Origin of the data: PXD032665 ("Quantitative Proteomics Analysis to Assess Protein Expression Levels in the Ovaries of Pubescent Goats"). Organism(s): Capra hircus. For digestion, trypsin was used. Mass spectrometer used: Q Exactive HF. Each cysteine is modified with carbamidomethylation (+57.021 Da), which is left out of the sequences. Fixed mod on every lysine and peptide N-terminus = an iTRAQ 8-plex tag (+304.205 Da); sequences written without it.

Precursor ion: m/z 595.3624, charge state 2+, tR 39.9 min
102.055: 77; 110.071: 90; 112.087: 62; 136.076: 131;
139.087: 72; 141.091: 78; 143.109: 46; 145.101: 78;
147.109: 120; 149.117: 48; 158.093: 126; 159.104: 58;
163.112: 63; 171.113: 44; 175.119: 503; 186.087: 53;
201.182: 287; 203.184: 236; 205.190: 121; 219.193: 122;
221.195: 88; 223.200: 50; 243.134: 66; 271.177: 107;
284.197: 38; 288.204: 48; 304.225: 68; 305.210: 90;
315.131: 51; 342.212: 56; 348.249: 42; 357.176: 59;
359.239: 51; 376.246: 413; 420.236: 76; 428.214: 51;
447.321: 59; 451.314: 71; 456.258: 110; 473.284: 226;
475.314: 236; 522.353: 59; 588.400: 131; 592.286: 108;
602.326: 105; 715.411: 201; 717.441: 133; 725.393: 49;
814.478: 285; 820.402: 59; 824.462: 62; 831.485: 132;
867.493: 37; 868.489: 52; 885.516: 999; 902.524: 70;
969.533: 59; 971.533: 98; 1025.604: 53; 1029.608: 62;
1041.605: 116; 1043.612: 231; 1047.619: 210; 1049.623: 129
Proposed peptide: AVLENALR
Confidence in the match: 99%
Modifications: only the fixed ones
Matched intensity: 45%
Bond coverage: 7 of 7
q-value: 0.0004
Measured neutral mass: 1188.710 Da
Assigned peaks: Imm-E 102.055, Imm-R-NH3 112.087, y1-NH3 158.093, y1 175.119, int(NA) 186.087, int(LE) 243.134, y2-NH3 271.177, y2 288.204, intact tag 305.210, int(ENA) 315.131, y3-NH3 342.212, a1 348.249, int(LEN) 357.176, y3 359.239, b1 376.246, int(LENA) 428.214, a2 447.321, y4-NH3 456.258, y4 473.284, b2 475.314, b3 588.400, y5 602.326, y6 715.411, b4 717.441, y7 814.478, b5 831.485, b6 902.524